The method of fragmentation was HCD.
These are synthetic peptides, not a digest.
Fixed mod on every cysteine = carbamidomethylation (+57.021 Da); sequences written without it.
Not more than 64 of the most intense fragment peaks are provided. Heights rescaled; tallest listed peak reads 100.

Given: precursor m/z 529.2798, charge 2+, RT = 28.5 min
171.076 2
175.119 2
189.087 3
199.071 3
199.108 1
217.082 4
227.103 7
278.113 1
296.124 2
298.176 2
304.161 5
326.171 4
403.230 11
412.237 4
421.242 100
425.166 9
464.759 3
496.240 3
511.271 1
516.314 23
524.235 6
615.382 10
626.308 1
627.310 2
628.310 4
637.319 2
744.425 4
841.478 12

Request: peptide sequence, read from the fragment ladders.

The precursor's neutral mass is 1056.545 Da, given m/z 529.2798 and charge 2+.

With water plus a proton (19.018) as the starting point, the y ladder from the C-terminus reads:
y1 175.119: +156.101 = R
y2 304.161: +129.042 = E
y3 403.230: +99.069 = V
y4 516.314: +113.084 = L/I
y5 615.382: +99.068 = V
y6 744.425: +129.043 = E
y7 841.478: +97.053 = P
Step from the final y ion to the whole peptide (MH+): 216.07 = possibly D + T, or E + S (order not shown)

Combined: <216.07>PEVLVER. These steps give only the mass of each gap. I and L are not distinguished.

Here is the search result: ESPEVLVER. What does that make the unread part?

Gap 216.07 -> ES (216.075)
The peptide's calculated mass is 1056.545 Da.

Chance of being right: 99%
Assigned peaks:
| m/z | ion |
|---|---|
| 421.242 | y7++ |
| 516.314 | y4 |
| 841.478 | y7 |
| 403.230 | y3 |
| 615.382 | y5 |
| 425.166 | b4-H2O |
| 227.103 | internal-PE |
| 524.235 | b5-H2O |
| 304.161 | y2 |
| 744.425 | y6 |
| 412.237 | y7-H2O++ |
| 326.171 | internal-PEV |
| 217.082 | b2 |
| 199.071 | b2-H2O |
| 464.759 | y8++ |
| 189.087 | a2 |
| 637.319 | b6-H2O |
| 296.124 | b3-H2O |
| 175.119 | y1 |
| 199.108 | internal-PE-CO |